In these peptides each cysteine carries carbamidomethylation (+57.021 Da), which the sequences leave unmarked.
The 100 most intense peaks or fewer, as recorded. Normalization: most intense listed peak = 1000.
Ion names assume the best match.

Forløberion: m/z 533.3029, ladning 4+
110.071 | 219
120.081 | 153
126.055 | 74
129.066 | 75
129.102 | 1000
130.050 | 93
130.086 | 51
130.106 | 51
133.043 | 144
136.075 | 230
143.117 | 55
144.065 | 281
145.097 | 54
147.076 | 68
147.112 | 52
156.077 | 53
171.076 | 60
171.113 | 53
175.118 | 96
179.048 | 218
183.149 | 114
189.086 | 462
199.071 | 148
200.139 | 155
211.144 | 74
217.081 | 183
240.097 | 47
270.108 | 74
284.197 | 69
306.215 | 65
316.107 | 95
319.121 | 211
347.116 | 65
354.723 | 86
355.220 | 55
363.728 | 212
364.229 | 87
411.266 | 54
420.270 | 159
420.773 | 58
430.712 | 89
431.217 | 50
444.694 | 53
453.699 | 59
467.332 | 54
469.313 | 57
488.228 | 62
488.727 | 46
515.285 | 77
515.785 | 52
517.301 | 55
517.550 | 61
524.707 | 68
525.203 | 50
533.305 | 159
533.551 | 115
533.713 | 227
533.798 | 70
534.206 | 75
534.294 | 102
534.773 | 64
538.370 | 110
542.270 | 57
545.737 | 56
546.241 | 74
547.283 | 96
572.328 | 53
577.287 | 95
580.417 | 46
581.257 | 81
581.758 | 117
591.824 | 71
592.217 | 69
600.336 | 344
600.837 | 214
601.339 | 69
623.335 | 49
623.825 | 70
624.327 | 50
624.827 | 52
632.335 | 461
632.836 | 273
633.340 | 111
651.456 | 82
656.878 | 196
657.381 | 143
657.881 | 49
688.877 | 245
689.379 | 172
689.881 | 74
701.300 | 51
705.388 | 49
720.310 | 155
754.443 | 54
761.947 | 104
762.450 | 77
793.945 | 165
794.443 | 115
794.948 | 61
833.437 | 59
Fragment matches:
147.112: y1
577.287: y4
833.437: y6
547.283: y8^2
632.335: y10^2
688.877: y11^2
793.945: y13^2
572.328: y14^3
217.081: b2
754.443: b7
129.102: y1-H2O
130.086: y1-NH3
515.285: y8-CH4SO^2
600.336: y10-CH4SO^2
623.825: y10-NH3^2
656.878: y11-CH4SO^2
761.947: y13-CH4SO^2
199.071: b2-H2O
270.108: b3-H2O
189.086: a2
517.301: parent-CH4SO^4
533.305: parent^4
284.197: int. IIG
467.332: int. KKPI
133.043: imm. C(cam)
130.106: y1-H2O M+1
515.785: y8-CH4SO^2 M+1
517.550: parent-CH4SO^4 M+1
533.551: parent^4 M+1
533.798: parent^4 M+2
600.837: y10-CH4SO^2 M+1
601.339: y10-CH4SO^2 M+2
624.327: y10-NH3^2 M+1
624.827: y10-NH3^2 M+2
632.836: y10^2 M+1
633.340: y10^2 M+2
657.381: y11-CH4SO^2 M+1
657.881: y11-CH4SO^2 M+2
689.379: y11^2 M+1
689.881: y11^2 M+2
762.450: y13-CH4SO^2 M+1
794.443: y13^2 M+1
794.948: y13^2 M+2
Best candidate: DTAKKPIIGILM(ox)QKCRNK
Est. probability: 99%
Modified residues: oxidation on M12
Molecular formula: C91H164N28O26S2
Monoisotopic mass: 2129.1813 Da
Precursor mass error: +0.6 ppm
Share of listed intensity explained: 54%
Precursor neutral mass: 2129.182 Da

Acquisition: This sample is of Homo sapiens origin. Experimental condition: material: urine; clinical group: healthy; extract: protein fraction (ultrafiltration retentate, digested); fraction: fraction 7-9; method: LC-MS/MS, Q Exactive. Fragmentation = HCD.